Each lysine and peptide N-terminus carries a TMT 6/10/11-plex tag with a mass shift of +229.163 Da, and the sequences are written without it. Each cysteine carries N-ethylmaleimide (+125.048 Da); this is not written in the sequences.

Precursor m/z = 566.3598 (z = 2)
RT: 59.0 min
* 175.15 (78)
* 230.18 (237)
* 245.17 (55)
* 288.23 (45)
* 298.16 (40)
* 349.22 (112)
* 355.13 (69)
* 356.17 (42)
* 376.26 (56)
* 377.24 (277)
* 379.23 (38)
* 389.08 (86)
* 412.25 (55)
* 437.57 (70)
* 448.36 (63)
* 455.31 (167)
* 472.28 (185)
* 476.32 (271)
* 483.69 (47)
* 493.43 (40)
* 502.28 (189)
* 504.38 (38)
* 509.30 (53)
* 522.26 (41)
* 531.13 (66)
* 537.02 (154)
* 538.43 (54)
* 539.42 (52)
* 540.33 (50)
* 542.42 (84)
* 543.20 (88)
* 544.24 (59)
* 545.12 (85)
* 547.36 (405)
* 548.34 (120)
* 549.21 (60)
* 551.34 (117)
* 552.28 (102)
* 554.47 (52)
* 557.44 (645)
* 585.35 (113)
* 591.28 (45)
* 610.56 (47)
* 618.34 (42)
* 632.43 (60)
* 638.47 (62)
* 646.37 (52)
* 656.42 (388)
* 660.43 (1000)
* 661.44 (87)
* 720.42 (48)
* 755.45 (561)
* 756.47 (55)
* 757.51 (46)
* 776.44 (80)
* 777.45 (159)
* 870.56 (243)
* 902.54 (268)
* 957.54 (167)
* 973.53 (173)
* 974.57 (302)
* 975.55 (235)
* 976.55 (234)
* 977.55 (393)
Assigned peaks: 175.15 y1, 245.17 y2-NH3, 349.22 a1, 377.24 b1, 448.36 a2, 455.31 y4-NH3, 472.28 y4, 476.32 b2, 547.36 b3, 548.34 b3 13C, 557.44 parent-H2O 2+, 585.35 y5, 632.43 a4, 638.47 y6-H2O, 656.42 y6, 660.43 b4, 661.44 b4 13C, 755.45 y7, 756.47 y7 13C, 757.51 b5, 870.56 b6, 957.54 b7
Sequence: FVALPLSR (prob. 99%)
Chemical formula: C51[13C]4H91N12[15N]O12 | Monoisotopic mass: 1130.7015 Da | Precursor error: +3.2 ppm | Bond coverage: 7 of 7 | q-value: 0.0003 | Residues the ladder does not order: none

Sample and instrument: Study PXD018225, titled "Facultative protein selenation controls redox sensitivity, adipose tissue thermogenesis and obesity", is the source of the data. Origin (species): Mus musculus. The study developed a mass spectrometric method to detect selenium incorporated into proteins in place of sulfur, focusing on thermogenic adipose tissue in mice. It examined facultative selenocysteine incorporation at cysteine sites such as UCP1 C253 and the effect of dietary selenium supplementation. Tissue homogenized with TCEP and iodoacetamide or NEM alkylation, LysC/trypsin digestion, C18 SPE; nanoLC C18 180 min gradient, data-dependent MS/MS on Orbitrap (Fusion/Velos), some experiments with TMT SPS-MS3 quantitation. Digestion protease: trypsin. Run on LTQ Orbitrap Velos, fragmented with CID. The fragment scans are low resolution (about ±0.5 m/z).